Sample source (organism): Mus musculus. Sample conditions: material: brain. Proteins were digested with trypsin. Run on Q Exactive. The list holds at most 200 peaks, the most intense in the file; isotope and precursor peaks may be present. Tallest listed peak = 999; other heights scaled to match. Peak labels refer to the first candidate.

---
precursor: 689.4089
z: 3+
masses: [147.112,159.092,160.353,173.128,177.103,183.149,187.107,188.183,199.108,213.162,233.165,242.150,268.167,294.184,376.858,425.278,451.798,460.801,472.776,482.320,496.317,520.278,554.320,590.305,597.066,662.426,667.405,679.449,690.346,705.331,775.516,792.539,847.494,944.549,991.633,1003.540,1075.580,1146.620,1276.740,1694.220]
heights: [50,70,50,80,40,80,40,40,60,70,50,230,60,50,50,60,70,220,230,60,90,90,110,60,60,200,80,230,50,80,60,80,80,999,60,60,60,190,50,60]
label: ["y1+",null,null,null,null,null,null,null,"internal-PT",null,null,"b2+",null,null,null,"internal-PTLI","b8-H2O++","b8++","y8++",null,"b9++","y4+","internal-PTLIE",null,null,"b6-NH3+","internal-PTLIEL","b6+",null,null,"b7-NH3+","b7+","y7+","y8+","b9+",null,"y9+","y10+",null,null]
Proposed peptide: QLKPLVIQAMPTLIELMK [firm]
Modifications: none
Molecular formula: C95H168N22O24S2
Theoretical neutral mass: 2065.2043 Da
Matched intensity: 74%
Backbone bonds with an ion: 9 of 17
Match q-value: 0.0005
Protein's organism: Mus musculus
Peptide ends: one end was not made by the enzyme